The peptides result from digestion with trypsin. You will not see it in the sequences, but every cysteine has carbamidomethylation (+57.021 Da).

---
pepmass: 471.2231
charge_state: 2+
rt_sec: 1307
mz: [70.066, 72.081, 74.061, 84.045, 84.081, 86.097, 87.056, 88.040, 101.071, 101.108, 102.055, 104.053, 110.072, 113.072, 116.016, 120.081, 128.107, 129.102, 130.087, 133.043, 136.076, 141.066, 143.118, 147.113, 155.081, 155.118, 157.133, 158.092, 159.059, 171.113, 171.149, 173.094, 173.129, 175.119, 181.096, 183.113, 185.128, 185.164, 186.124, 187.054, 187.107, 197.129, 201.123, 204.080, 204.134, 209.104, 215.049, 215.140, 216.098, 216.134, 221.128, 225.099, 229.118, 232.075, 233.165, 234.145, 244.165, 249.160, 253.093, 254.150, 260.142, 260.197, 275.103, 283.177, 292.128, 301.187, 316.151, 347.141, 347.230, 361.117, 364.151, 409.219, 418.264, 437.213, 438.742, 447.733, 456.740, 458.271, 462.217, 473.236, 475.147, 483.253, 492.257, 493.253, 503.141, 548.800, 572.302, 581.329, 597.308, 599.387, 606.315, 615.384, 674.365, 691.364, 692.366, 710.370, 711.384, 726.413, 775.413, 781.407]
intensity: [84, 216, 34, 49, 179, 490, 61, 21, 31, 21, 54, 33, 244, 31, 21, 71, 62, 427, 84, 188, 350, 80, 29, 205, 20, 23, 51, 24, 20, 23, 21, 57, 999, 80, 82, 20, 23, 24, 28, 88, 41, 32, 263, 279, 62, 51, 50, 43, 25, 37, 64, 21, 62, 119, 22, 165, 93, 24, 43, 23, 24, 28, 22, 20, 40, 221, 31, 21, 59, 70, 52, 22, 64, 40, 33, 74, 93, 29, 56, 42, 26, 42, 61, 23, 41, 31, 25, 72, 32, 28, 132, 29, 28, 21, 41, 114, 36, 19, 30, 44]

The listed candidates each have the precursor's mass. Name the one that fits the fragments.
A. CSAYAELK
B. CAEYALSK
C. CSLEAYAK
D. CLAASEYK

It is B, CAEYALSK. b and y ions that find a matching peak: 3 for A, 9 for B, 2 for C and 2 for D.

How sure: very strong
Fragment ions: immonium L/I (86.097), y1-18 (129.102), immonium Y (136.076), a2 (204.080), y4-17(2+) (201.123), y1 (147.113), a1 (133.043), immonium K-17 (84.081), y2 (234.145), b2 (232.075), y6 (710.370), y1-17 (130.087), y5 (581.329), b3 (361.117), y4 (418.264), y3 (347.230), prec-18(2+) (462.217), immonium E (102.055), AEY internal (364.151), immonium E-18 (84.045), y7 (781.407), y6-18 (692.366), y2-18 (216.134), immonium K (101.108)
Probably co-isolated: SIDIAHTNMKPGK (3+), giving y2 (204.134), y3 (301.187), b3 (316.151), y6 (674.365), y7 (775.413)